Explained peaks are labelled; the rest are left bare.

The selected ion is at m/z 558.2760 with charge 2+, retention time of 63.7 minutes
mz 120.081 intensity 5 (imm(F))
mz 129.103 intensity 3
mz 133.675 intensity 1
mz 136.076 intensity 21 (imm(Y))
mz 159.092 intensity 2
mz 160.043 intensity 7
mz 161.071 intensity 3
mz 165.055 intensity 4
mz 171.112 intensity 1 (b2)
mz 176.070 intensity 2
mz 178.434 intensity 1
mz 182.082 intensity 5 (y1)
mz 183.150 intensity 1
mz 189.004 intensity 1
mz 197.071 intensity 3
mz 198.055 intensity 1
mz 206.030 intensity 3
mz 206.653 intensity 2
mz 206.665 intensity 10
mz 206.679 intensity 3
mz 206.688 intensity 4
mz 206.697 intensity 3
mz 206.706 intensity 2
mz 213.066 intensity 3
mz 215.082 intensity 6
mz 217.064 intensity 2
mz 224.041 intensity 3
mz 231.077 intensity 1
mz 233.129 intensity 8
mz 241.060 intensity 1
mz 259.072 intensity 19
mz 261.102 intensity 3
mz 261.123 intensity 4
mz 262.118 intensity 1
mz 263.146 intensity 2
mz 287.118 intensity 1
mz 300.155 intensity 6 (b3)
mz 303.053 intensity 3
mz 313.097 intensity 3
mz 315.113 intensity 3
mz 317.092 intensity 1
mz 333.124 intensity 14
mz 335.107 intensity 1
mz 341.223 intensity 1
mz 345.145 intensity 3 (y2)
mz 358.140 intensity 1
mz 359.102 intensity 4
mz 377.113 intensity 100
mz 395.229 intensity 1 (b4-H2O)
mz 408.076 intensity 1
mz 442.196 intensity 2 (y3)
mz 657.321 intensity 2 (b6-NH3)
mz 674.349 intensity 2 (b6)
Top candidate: LGELFNPYY
Estimated confidence: fair
Neutral mass: 1114.537 Da

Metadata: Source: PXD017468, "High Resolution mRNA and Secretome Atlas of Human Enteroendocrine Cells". This one is from Homo sapiens. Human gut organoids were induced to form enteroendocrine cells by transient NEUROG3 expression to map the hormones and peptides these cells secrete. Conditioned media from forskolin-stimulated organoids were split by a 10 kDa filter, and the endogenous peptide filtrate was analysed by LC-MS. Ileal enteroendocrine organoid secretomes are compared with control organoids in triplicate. Recorded for this sample: material: organoid conditioned medium; treatment: forskolin; dose: 10 µM; time: 24 h secretion after 5 days differentiation; extract: 10 kDa filtrate, endogenous peptides. The proteins underwent trypsin digestion. Mass spectrometer Q Exactive HF, fragmentation HCD.